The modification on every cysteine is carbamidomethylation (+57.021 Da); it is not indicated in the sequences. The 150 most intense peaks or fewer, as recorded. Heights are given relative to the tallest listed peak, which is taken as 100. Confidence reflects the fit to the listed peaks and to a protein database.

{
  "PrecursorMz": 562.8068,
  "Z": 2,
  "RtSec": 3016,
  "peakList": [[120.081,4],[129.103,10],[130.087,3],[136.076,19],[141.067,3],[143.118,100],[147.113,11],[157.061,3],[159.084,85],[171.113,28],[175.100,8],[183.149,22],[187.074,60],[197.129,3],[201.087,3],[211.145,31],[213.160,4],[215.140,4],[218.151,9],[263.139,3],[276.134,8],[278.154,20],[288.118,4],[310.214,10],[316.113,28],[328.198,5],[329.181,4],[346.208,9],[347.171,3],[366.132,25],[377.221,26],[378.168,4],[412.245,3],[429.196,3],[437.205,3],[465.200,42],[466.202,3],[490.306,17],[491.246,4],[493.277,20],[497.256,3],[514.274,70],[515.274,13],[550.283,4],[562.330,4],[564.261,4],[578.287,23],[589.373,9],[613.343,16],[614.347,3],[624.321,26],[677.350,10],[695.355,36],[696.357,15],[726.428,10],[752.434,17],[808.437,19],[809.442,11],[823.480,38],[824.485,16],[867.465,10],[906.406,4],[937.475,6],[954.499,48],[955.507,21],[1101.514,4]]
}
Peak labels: 147.113 -> y1 +K | 278.154 -> y2 +M | 377.221 -> y3 +V | 490.306 -> y4 +I | 589.373 -> y5 +V | 752.434 -> y6 +Y | 867.465 -> y7 +D | 954.499 -> y8 +S | 171.113 -> b2 +AV | 129.103 -> y1-18 | 130.087 -> y1-17 | 937.475 -> y8-17 | 143.118 -> a2 | 366.132 -> internal SDY | 378.168 -> internal DYV | 465.200 -> internal VSDY | 136.076 -> immonium Y | 466.202 -> internal VSDY M+1 | 955.507 -> y8 M+1
Suggested sequence: AVSDYVIVMK
Confidence in the match: firm
Elemental formula: C51H85N11O15S | Precursor error: +3.8 ppm | Explained intensity: 38% | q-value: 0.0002 | Protein's organism: Brucella abortus | Order not fixed by the main ion series: A1-V2
Probably mixed in: DAELAMFQAK (2+, m/z 562.28): 218.151 -> y2 | 316.113 -> b3 | 346.208 -> y3 | 429.196 -> b4 | 493.277 -> y4 | 624.321 -> y5 | 695.355 -> y6 | 808.437 -> y7 | 906.406 -> b8

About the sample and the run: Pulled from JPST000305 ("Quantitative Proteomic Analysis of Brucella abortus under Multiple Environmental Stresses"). This one is from Brucella abortus. Proteins were subjected to digestion with trypsin. Recorded on Q Exactive.